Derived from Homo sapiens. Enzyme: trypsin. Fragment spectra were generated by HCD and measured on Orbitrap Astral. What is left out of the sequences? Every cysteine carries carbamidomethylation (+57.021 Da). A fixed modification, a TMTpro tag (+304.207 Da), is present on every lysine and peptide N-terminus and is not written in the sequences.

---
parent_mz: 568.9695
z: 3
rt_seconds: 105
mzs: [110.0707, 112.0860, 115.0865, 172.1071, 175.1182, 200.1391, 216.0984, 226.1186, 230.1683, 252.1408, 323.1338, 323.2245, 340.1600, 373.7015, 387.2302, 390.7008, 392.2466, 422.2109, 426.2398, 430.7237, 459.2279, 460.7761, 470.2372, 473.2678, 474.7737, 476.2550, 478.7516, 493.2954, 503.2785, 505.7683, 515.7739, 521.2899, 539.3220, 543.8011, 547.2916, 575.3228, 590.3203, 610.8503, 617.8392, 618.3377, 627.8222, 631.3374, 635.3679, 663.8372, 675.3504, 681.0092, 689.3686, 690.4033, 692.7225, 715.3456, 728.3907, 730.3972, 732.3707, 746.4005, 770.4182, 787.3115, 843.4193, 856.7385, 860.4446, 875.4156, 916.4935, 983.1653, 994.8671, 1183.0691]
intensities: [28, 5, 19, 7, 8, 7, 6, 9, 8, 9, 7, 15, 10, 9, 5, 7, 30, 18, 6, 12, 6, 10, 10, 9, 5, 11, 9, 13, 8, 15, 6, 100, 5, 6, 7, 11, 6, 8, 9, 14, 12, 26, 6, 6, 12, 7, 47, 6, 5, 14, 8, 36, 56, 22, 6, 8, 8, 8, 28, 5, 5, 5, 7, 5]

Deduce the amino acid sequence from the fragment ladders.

The precursor at m/z 568.9695, charge 3+, has a neutral mass of 1703.887 Da.

y ladder from the C-terminus, baseline water + proton = 19.018:
y1 175.1182: +156.1004 = R
y ion 476.2550: +301.1368 = a gap of unknown composition
y ion 547.2916: +71.0366 = A
y ion 675.3504: +128.0588 = possibly Q, or A + G
y ion 732.3707: +57.0203 = G
The whole peptide (MH+) lies 972.52 above the last y ion, matching a gap of unknown composition

For the b series, read from the N-terminus and start from a proton (1.007):
b1 392.2466: +391.2393 = S with the terminal +304.21
b2 521.2899: +129.0433 = E
b3 618.3377: +97.0478 = P
b4 746.4005: +128.0628 = Q
b5 860.4446: +114.0441 = N

Joining the ladders at b 860.4446 and y 732.3707: 113.09 = L/I

Combined: SEPQNLG[128.0588 Da]A[301.1368 Da]R. These steps give only the mass of each gap. Any L could be I.

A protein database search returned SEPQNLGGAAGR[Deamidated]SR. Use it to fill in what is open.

- GA: calculated 128.059, observed 128.0588
- GR[Deamidated]S: calculated 301.139, observed 301.1368
Peptide mass: 1703.888 Da (calculated).

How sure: very likely, 90%
Labelled peaks: y1+ at 175.1182, y4+ at 476.2550, y5+ at 547.2916, y7+ at 675.3504, y8+ at 732.3707, b1+ at 392.2466, b2+ at 521.2899, b3+ at 618.3377, b4+ at 746.4005, b5+ at 860.4446, y4-NH3+ at 459.2279, y8-NH3+ at 715.3456, b2-H2O+ at 503.2785, b4-H2O+ at 728.3907, b5-NH3+ at 843.4193, a2+ at 493.2954, PQ internal at 226.1186, PQN internal at 340.1600, immonium R-NH3 at 112.0860